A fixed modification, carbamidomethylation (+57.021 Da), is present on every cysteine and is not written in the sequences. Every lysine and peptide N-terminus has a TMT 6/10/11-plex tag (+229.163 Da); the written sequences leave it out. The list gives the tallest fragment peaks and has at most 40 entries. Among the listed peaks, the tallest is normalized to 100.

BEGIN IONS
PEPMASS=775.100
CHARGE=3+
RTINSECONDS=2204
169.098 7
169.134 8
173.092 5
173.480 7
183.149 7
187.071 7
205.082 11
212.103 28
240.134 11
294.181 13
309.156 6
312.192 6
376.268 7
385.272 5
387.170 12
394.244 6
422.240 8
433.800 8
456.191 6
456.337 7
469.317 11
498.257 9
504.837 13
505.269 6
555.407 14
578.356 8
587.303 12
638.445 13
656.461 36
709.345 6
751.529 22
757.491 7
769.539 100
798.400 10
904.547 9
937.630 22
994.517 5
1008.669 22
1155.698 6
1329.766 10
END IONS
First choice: LLVTLPAAM(+15.99)SSPVPNPLTADA, 0.99
Mods: oxidation on M9
Chemical formula: C101[13C]4H176N23[15N]O32S
Theoretical neutral mass: 2322.2708 Da
Matched intensity: 78%
Cleavages seen: 11 of 20
Stretches of unproven order: L1-L2, P6-A7, P12-V13, P14-N15, P16-A19, D20-A21
Explained peaks: 205.08 y2; 587.30 y6; 798.40 y8; 994.52 y10; 456.34 b2; 555.41 b3; 656.46 b4; 769.54 b5; 937.63 b7; 1008.67 b8; 1155.70 b9; 1329.77 b11; 187.07 y2-H2O; 638.45 b4-H2O; 751.53 b5-H2O; 169.10 int PA; 173.09 int TA; 212.10 int PN; 240.13 int PAA; 294.18 int PVP; 309.16 int PNP; 312.19 int TLP; 387.17 int PAAM(+15.99); 422.24 int PNPL; 498.26 int PLTAD

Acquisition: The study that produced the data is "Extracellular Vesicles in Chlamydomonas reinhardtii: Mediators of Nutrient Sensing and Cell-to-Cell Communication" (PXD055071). The sample was obtained from Chlamydomonas reinhardtii. The sample: material: extracellular vesicles from culture medium. Proteins were subjected to digestion with trypsin. The instrument in this experiment was Orbitrap Fusion; ions were fragmented by HCD.